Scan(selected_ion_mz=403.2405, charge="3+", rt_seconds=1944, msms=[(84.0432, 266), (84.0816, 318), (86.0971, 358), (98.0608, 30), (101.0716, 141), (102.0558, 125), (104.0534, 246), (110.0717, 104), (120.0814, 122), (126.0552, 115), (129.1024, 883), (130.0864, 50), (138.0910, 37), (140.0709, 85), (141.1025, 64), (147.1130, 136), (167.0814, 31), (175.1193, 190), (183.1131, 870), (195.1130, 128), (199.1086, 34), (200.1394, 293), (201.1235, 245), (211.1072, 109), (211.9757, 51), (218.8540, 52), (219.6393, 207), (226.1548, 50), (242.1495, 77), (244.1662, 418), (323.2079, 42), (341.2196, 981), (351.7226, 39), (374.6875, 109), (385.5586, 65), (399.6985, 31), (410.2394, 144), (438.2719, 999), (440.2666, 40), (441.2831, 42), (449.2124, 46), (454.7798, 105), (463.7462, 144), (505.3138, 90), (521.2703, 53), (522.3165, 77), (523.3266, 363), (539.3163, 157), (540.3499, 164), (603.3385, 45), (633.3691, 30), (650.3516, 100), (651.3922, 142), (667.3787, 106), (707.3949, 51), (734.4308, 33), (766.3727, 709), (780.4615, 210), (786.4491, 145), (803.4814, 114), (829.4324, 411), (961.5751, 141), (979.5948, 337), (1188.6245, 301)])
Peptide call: EVAKIQTPPPK
ID confidence: 99%
Alternative assignments: none
Modified residues: none
Calculated monoisotopic mass: 1206.6972 Da
Backbone bonds with an ion: 9 of 10
Protein's organism: Homo sapiens
Order not shown by the fragments: E1-V2
Peaks accounted for:
imm(E-H2O): 84.0432
imm(K-NH3): 84.0816
imm(L/I): 86.0971
imm(Q): 101.0716
a1: 102.0558
y1-H2O: 129.1024
y1-NH3: 130.0864
y1: 147.1130
int. PP: 195.1130
int. TP: 199.1086
int. AK: 200.1394
a2: 201.1235
b2-H2O: 211.1072
y4++: 219.6393
y2-H2O: 226.1548
int. IQ: 242.1495
y2: 244.1662
y3-H2O: 323.2079
y3: 341.2196
b4-H2O: 410.2394
y4: 438.2719
int. AKIQ: 441.2831
y8++: 454.7798
b5-H2O: 523.3266
y5: 539.3163
y6-NH3: 650.3516
y6: 667.3787
y7: 780.4615
y9-H2O: 961.5751
y9: 979.5948

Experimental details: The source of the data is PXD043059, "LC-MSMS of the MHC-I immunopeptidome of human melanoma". The material is from Homo sapiens. Sample conditions: extract: MHC class I immunoprecipitated peptides. A protease was not used on the sample before the peptides were measured. The peptides were measured on orbitrap.